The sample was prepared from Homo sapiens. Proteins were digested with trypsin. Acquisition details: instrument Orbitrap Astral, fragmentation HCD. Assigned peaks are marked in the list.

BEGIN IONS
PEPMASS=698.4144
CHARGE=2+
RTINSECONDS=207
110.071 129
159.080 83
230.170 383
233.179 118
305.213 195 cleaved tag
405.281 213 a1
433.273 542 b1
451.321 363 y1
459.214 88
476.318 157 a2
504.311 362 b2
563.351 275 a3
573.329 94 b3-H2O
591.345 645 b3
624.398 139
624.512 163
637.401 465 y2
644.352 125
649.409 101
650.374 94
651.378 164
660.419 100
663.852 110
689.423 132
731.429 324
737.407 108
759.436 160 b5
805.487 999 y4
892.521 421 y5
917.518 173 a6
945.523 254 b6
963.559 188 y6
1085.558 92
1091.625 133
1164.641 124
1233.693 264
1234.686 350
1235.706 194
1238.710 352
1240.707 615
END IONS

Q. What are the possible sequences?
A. (tmtpro)-QASPAWK(tmtpro) (0.98)

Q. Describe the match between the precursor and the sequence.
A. The mass error is -1.8 ppm, as the calculated m/z is 698.4156.

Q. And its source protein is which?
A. Male-enhanced antigen 1 (MEA1, Q16626), residues 179 to 185.

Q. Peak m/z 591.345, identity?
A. The ion at m/z 591.345 is b3, corresponding to the first 3 residues (QAS), charge 1+.

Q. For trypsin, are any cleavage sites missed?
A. The peptide contains none.